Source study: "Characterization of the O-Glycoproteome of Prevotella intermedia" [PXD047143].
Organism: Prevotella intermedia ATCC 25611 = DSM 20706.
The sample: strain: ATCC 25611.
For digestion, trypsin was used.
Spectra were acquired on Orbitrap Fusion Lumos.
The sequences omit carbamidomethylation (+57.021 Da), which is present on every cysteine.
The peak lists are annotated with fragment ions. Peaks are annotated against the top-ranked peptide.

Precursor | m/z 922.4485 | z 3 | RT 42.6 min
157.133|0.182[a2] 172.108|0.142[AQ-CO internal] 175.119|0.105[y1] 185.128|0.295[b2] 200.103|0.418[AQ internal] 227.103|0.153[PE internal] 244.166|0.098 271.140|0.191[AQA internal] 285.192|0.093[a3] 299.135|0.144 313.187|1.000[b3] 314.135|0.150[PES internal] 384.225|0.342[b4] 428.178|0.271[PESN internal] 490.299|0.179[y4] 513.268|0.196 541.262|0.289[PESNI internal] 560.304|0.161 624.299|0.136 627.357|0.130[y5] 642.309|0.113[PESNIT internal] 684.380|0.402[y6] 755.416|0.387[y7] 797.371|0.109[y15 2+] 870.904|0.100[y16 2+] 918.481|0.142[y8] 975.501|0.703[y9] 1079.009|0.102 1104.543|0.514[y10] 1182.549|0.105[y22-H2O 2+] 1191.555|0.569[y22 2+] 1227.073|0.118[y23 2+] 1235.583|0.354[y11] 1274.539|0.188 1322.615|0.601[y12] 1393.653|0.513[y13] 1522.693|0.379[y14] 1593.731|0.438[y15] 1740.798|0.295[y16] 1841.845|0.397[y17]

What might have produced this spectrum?
IAQAPESNITFAQ[Deamidated]ASMEGYAGHTLTR - 99%